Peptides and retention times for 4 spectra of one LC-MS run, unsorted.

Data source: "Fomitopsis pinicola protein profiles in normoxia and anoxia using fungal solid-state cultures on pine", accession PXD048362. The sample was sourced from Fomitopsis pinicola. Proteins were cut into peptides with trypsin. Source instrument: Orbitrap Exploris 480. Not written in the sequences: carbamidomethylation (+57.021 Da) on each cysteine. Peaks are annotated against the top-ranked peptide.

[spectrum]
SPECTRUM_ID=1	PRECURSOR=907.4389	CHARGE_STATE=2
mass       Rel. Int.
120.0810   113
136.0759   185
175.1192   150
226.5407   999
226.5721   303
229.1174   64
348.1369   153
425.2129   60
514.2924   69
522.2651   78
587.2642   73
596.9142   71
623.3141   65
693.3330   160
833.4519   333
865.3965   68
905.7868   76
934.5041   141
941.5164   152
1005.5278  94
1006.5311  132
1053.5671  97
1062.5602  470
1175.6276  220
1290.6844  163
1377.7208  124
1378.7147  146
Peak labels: {"immonium F": 120.0810, "y1": 175.1192, "internal DL": 229.1174, "b3-H2O": 348.1369, "y4": 522.2651, "y5": 623.3141, "y7": 833.4519, "y8": 934.5041, "y9": 1005.5278, "y10": 1062.5602, "y11": 1175.6276, "y12": 1290.6844, "y13": 1377.7208, "y13 13C": 1378.7147}
Plausible peptides:
1. FSMASDLGATPITAEFR	0.99
Elution time: 83.7 minutes

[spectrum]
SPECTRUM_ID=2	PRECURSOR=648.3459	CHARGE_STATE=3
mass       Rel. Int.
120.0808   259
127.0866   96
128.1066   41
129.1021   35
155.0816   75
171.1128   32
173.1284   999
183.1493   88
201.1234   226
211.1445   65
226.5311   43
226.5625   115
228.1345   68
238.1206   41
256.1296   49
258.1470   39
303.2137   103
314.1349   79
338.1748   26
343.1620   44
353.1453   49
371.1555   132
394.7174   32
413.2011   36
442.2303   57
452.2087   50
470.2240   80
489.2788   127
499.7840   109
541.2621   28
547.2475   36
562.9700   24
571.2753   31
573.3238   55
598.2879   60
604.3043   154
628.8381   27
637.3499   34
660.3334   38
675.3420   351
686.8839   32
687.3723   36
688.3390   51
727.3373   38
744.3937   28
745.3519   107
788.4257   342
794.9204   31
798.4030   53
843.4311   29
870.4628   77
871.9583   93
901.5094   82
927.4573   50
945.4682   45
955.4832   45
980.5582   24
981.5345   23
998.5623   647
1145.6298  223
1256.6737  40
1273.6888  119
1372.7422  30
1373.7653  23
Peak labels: {"immonium F": 120.0808, "internal GP-CO": 127.0866, "y1-H2O": 129.1021, "internal GP": 155.0816, "a2": 173.1284, "internal PI-CO": 183.1493, "b2": 201.1234, "internal PI": 211.1445, "internal VQ": 228.1345, "internal GPT-H2O": 238.1206, "internal GPT": 256.1296, "b3": 258.1470, "y2": 303.2137, "internal PTD": 314.1349, "y6++": 338.1748, "internal DVQ": 343.1620, "internal GPTD": 371.1555, "y7++": 394.7174, "internal PTDV": 413.2011, "y4": 489.2788, "y9++": 499.7840, "internal PTDVQ": 541.2621, "b6": 571.2753, "y10++": 573.3238, "y5": 604.3043, "y11-NH3++": 628.8381, "y11++": 637.3499, "y6": 675.3420, "y12++": 686.8839, "y13++": 744.3937, "y7": 788.4257, "y14++": 794.9204, "b8": 798.4030, "y16++": 871.9583, "y8": 901.5094, "b9-H2O": 927.4573, "b9": 945.4682, "y9-H2O": 980.5582, "y9-NH3": 981.5345, "y9": 998.5623, "y10": 1145.6298, "y11-NH3": 1256.6737, "y11": 1273.6888}
Plausible peptides:
1. TVGPTDVQFPIIADADRK	0.99
Elution time: 68.1 minutes

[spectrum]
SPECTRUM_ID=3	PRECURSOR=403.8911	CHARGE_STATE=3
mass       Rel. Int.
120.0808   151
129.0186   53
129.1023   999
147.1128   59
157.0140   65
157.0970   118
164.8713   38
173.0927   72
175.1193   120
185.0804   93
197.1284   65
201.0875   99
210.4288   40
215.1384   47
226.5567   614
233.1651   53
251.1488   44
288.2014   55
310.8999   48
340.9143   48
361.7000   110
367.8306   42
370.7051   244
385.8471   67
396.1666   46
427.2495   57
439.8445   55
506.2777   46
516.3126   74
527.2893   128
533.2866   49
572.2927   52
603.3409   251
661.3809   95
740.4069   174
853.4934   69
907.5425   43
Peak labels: {"a2": 129.1023, "b2": 157.0970, "internal AE-CO": 173.0927, "y1": 175.1193, "internal AE": 201.0875, "internal LH": 251.1488, "y6-H2O++": 361.7000, "y6++": 370.7051, "y7++": 427.2495, "y4": 516.3126, "y9++": 527.2893, "y5": 603.3409, "y6": 740.4069, "y7": 853.4934}
Plausible peptides:
1. GVAELHSELVR	0.99
Elution time: 31.4 minutes

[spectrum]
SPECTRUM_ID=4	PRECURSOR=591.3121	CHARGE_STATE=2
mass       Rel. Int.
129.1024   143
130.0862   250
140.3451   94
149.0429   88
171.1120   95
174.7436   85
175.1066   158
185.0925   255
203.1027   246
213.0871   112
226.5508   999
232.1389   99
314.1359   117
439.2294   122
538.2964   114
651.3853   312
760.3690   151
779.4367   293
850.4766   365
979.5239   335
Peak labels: {"a2": 175.1066, "b2-H2O": 185.0925, "b2": 203.1027, "b3-H2O": 314.1359, "y3": 439.2294, "y4": 538.2964, "y5": 651.3853, "y6": 779.4367, "y7": 850.4766, "y8": 979.5239}
Plausible peptides:
1. TTEAQLVYTR	0.99
Elution time: 31.9 minutes